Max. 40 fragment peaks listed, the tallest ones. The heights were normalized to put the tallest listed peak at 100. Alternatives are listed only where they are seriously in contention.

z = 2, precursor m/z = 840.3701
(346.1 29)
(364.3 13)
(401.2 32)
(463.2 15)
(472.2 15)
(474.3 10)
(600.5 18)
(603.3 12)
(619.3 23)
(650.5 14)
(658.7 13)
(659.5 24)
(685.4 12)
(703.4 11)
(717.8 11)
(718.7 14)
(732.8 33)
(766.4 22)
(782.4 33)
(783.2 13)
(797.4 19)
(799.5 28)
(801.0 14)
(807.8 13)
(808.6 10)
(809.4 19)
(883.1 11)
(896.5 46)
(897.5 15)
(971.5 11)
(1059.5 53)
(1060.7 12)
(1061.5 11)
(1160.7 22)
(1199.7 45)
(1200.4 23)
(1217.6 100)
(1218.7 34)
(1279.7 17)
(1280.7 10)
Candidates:
1. DTFVGTYNYM[Oxidation]APER (near certain)
Modifications: oxidation on M10; Precursor mass error: -2.4 ppm; Bond coverage: 10 of 13; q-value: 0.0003; Order not shown by the fragments: D1-T2, P12-R14
Explained peaks:
y3+ 401.2
y4+ 472.2
y5+ 619.3
y6+ 782.4
y7+ 896.5
y8+ 1059.5
y9+ 1160.7
y10+ 1217.6
y12++ 732.8
b3+ 364.3
b4+ 463.2
b11+ 1279.7
y10-H2O++ 600.5
b6-H2O+ 603.3
b7-H2O+ 766.4
y6+ iso1 783.2
y7+ iso1 897.5
y8+ iso1 1060.7
y10+ iso1 1218.7
b11+ iso1 1280.7

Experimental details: The study's record names Triticum aestivum and [Pennisetum] glaucum subsp. monodii. Proteolysis: trypsin. Peptides were fragmented with CID and the spectra were recorded on LTQ Orbitrap Elite. Fragment m/z values are accurate only to about 0.5.